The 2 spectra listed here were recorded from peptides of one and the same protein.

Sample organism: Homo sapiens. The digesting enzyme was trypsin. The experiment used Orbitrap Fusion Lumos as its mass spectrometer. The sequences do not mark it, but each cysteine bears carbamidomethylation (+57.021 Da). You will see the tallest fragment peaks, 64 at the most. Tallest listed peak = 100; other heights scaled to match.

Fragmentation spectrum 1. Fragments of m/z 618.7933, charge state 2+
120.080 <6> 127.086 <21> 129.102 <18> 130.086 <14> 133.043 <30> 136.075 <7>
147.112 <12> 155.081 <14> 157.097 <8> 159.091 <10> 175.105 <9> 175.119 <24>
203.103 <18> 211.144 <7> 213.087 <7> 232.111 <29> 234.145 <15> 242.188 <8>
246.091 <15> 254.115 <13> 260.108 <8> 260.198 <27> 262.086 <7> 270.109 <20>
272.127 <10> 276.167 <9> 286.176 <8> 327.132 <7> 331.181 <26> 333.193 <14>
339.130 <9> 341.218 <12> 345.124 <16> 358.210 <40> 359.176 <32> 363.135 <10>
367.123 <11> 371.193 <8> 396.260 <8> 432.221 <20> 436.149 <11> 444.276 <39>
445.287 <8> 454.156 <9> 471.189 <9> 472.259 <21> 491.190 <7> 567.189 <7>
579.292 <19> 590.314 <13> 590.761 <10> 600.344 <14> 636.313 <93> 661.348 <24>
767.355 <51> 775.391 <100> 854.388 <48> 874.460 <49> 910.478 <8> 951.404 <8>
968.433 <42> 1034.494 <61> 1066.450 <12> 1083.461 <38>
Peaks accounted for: 775.391: y7, 1034.494: y9, 874.460: y8, 133.043: immonium C(cam), 331.181: y6 2+, 661.348: y6, 175.119: y1, 203.103: b2, 345.124: b3-H2O, 590.314: y5, 363.135: b3, 175.105: a2
First choice: TTCVNANMGIR - 99%

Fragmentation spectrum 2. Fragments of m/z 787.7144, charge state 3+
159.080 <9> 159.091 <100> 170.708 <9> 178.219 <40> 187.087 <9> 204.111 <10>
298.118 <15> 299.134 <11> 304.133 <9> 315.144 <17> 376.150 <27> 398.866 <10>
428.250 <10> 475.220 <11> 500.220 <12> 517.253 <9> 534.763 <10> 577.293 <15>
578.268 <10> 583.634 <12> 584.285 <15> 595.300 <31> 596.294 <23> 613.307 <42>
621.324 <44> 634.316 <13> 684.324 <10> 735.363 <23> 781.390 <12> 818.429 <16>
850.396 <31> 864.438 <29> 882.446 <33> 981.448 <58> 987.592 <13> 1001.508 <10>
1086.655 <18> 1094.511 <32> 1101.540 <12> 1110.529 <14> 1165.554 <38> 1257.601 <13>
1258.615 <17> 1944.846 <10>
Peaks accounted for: 159.091: immonium W, 981.448: y8, 621.324: y5, 613.307: b5, 1165.554: y10, 882.446: b8, 1094.511: y9, 850.396: y7, 595.300: b5-H2O, 864.438: b8-H2O, 376.150: internal PYD, 735.363: y6, 596.294: b5-NH3, 315.144: internal WQ, 584.285: internal PATWQ, 634.316: b11 2+, 781.390: b7, 500.220: b4, 475.220: internal PYDV, 534.763: b9 2+
First choice: QFHSIPATWQALMDNPYDVK - 98%

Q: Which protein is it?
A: Neurobeachin-like protein 1 (NBEAL1, Q6ZS30).